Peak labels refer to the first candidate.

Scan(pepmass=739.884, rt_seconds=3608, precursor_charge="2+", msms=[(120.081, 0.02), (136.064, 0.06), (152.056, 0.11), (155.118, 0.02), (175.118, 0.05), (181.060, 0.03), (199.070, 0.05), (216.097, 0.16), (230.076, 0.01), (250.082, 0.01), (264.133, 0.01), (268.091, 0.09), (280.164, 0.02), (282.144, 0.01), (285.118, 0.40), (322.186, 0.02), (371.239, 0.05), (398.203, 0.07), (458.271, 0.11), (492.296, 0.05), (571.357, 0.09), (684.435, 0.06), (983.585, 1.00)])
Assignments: y1+ at 175.118, y3+ at 371.239, y4+ at 458.271, y5+ at 571.357, y6+ at 684.435, y9+ at 983.585, y9++ at 492.296, b2+ at 216.097, b2-NH3+ at 199.070, b3-H3PO4+ at 285.118, b4-H3PO4+ at 398.203
Top hit: SQS(+79.97)LPTTLLSPVR [99%]
Modifications: phosphorylation on S3; Chemical formula: C61H108N17O23P; Monoisotopic mass: 1477.7542 Da; Cleavages seen: 7 of 12; Protein's organism: Homo sapiens; Neutral mass: 1477.753 Da; Order not fixed by the main ion series: S1-Q2, S3-L4, P5-T7, P11-V12

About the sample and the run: Sample species: Homo sapiens. Urea lysis, trypsin digestion, Oasis HLB desalting, TiO2 phosphopeptide enrichment; LC-MS/MS on Dionex UltiMate 3000 with Q Exactive Plus, 60 min gradient, data-dependent HCD acquisition. Sample conditions: material: cancer cell line. Proteolysis was carried out with trypsin. Which instrument? Q Exactive Plus.